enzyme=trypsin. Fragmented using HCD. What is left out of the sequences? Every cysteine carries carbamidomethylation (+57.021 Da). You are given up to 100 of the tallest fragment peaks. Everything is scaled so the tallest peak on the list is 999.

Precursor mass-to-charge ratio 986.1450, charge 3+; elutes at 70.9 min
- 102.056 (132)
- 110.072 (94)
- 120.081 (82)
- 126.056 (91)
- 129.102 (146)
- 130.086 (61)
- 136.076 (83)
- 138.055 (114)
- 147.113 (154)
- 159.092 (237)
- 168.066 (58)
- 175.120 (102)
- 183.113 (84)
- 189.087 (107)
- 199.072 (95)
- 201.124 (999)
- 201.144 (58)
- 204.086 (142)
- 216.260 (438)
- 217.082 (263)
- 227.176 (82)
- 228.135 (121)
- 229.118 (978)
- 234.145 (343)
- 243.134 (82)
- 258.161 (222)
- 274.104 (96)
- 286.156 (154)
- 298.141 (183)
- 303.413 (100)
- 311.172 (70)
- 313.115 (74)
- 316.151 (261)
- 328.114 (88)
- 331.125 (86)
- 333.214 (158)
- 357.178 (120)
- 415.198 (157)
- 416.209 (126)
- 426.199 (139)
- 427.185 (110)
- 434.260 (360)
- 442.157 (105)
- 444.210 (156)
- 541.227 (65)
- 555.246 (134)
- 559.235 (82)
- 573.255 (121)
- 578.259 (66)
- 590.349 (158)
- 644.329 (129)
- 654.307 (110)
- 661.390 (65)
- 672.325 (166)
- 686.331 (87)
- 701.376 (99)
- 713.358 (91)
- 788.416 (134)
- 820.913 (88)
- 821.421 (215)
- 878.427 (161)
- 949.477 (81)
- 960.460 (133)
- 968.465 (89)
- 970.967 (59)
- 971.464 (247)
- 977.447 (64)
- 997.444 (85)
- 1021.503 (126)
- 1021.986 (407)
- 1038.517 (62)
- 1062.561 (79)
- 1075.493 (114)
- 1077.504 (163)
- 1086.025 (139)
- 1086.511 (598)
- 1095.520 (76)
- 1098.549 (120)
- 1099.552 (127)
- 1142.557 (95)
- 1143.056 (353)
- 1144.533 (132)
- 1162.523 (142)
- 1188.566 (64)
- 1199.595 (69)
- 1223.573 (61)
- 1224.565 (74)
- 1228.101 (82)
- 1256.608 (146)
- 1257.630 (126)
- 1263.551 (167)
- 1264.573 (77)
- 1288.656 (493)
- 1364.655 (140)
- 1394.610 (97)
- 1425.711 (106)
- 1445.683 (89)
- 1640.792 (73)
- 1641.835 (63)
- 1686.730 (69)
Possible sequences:
1) VESEGGLIETWN[Deamidated]SQHPELQCAGVTVSK 98%
Mods: deamidation on N12; Molecular formula: C126H198N34O46S; Precursor mass error: +7.2 ppm; Explained intensity: 65%; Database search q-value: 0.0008; Order not shown by the fragments: V1-E2, S13-Q14, P16-E17, G22-V23
Assignments:
| m/z | ion |
|---|---|
| 147.113 | y1 +K |
| 234.145 | y2 +S |
| 333.214 | y3 +V |
| 434.260 | y4 +T |
| 590.349 | y6 +GV |
| 661.390 | y7 +A |
| 821.421 | y8 +C |
| 949.477 | y9 +Q |
| 1062.561 | y10 +L |
| 1288.656 | y12 +PE |
| 1425.711 | y13 +H |
| 713.358 | y13^2+ |
| 1640.792 | y15 +SQ |
| 820.913 | y15^2+ |
| 878.427 | y16^2+ +N[Deamidated] |
| 971.464 | y17^2+ +W |
| 1021.986 | y18^2+ +T |
| 1086.511 | y19^2+ +E |
| 1143.056 | y20^2+ +I |
| 1199.595 | y21^2+ +L |
| 1228.101 | y22^2+ +G |
| 1256.608 | y23^2+ +G |
| 1364.655 | y25^2+ +SE |
| 229.118 | b2 +VE |
| 316.151 | b3 +S |
| 559.235 | b6 +EGG |
| 672.325 | b7 +L |
| 129.102 | y1-18 |
| 130.086 | y1-17 |
| 258.161 | y5-18^2+ |
| 1077.504 | y19-18^2+ |
| 298.141 | b3-18 |
| 427.185 | b4-18 |
| 541.227 | b6-18 |
| 654.307 | b7-18 |
| 201.124 | a2 |
| 644.329 | a7 |
| 189.087 | internal ES-28 |
| 199.072 | internal ES-18 |
| 217.082 | internal ES |
| 227.176 | internal LI |
| 228.135 | internal GGL |
| 243.134 | internal IE |
| 274.104 | internal SEG |
| 313.115 | internal N[Deamidated]SQ-18 |
| 331.125 | internal N[Deamidated]SQ |
| 357.178 | internal EGGL |
| 102.056 | imm. E |
| 110.072 | imm. H |
| 159.092 | imm. W |